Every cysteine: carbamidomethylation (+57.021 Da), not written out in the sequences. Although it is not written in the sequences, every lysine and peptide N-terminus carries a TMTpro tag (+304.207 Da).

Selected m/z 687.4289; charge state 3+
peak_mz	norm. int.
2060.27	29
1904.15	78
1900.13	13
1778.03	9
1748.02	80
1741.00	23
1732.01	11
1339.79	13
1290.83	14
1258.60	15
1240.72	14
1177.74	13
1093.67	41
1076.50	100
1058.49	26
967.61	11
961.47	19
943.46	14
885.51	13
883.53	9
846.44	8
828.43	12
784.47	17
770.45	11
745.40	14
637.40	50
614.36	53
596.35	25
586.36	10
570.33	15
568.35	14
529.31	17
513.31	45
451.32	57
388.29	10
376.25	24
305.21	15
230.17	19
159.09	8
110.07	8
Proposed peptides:
1. TEKPLILQPLGSR, probability 90%
Formula: C81[13C]14H164N20[15N]4O25
Theoretical neutral mass: 2059.2651 Da
Error: -0.1 ppm
Matched intensity: 21%
Backbone bonds with an ion: 4 of 12
Source protein: CD2-associated protein (Cd2ap, Q9JLQ0)
Position in protein: 241-253
Measured neutral mass: 2059.265 Da
Matched peaks:
529.31,y5
770.45,y7
883.53,y8
1093.67,y10
967.61,b3
1177.74,b5
1290.83,b6
637.40,b6-NH3²⁺
2060.27,precursor
305.21,tag ion
Looks chimeric with: AHTMTDDVTFWK [z=3] - y1 451.32, b2 513.31, b3 614.36, b4 745.40, y3 784.47, b5 846.44, y4 885.51, b6 961.47, b7 1076.50

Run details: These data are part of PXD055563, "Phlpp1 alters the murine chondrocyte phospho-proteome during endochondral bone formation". Organism: Mus musculus. Digest: trypsin. Acquisition instrument: Orbitrap Fusion Lumos.